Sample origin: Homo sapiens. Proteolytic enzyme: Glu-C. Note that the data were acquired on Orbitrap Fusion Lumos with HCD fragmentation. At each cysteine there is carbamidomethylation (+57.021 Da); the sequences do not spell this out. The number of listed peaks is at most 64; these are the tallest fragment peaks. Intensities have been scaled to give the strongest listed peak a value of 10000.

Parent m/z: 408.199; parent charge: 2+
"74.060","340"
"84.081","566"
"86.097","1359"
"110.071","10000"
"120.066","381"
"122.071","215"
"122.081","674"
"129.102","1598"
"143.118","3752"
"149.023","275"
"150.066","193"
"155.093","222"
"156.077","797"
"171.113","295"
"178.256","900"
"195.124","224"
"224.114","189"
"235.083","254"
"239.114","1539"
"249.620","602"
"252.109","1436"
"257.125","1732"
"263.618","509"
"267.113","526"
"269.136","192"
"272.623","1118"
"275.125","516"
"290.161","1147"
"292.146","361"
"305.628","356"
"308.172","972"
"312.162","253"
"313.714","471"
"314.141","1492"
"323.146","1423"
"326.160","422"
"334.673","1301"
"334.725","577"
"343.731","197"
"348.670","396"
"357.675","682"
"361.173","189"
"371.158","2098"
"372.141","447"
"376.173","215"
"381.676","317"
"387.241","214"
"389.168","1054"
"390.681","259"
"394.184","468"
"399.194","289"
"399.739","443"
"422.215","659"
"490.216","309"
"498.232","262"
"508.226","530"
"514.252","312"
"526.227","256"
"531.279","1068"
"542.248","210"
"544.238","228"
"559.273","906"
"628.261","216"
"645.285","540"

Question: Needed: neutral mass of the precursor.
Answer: 814.383 Da, where the mass equals 2 times (m/z − 1.00728).

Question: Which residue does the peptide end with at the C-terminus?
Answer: Threonine [T].

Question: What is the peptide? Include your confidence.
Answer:
#1 GLHNHHT (99%)

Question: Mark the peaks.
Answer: immonium T (74.060), immonium L/I (86.097), immonium H (110.071), y1 (120.066), a2 (143.118), b2 (171.113), internal HN-CO (224.114), y2-H2O (239.114), internal HN (252.109), y2 (257.125), internal HH (275.125), b3-H2O (290.161), b3 (308.172), y5-H2O^2+ (314.141), y5^2+ (323.146), b6^2+ (348.670), y3-H2O (376.173), internal HNH (389.168), y3 (394.184), precursor-H2O^2+ (399.194), b4 (422.215), y4-H2O (490.216), y4 (508.226), internal HNHH (526.227), a5 (531.279), b5-NH3 (542.248), b5 (559.273), y5-NH3 (628.261), y5 (645.285)

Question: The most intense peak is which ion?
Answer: At m/z 110.071: immonium H, corresponding to the immonium ion of histidine.

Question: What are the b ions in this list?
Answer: b2, b3, b4, b5 and b6.